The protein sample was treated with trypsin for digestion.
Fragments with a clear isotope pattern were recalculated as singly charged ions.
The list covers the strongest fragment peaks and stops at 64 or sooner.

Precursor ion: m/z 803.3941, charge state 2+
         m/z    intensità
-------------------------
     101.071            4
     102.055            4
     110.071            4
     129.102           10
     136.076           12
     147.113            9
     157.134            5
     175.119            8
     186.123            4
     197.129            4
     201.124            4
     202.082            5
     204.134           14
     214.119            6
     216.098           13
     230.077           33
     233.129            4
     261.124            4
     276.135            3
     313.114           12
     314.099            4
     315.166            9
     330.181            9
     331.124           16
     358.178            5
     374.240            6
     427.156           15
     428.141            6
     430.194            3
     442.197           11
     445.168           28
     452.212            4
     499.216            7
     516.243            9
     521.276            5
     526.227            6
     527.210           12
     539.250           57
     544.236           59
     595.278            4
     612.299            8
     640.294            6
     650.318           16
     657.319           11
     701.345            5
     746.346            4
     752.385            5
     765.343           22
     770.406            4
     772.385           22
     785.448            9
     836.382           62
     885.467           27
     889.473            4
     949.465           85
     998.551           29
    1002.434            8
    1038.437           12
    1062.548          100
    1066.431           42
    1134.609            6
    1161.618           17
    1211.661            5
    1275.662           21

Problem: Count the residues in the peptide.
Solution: The peptide has 15 residues.

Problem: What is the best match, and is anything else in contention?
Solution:
#1 NDTNVILADEM[Oxidation]GLGK	confident

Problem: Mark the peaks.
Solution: 102.06 immonium E | 129.10 y_1-H2O+ | 147.11 y_1+ | 186.12 y_2-H2O+ | 202.08 a_2+ | 204.13 y_2+ | 214.12 int NV | 216.10 int TN | 230.08 b_2+ | 313.11 b_3-H2O+ | 314.10 b_3-NH3+ | 315.17 int TNV | 331.12 b_3+ | 374.24 y_4+ | 427.16 b_4-H2O+ | 428.14 b_4-NH3+ | 430.19 int DTNV | 445.17 b_4+ | 516.24 a_5+ | 521.28 y_5+ | 526.23 b_5-H2O+ | 527.21 b_5-NH3+ | 544.24 b_5+ | 640.29 b_6-NH3+ | 650.32 y_6+ | 657.32 b_6+ | 701.35 y_7-CH4SO+ | 765.34 y_7+ | 770.41 b_7+ | 772.39 y_8-CH4SO+ | 836.38 y_8+ | 885.47 y_9-CH4SO+ | 949.47 y_9+ | 998.55 y_10-CH4SO+ | 1062.55 y_10+ | 1161.62 y_11+ | 1211.66 y_12-CH4SO+ | 1275.66 y_12+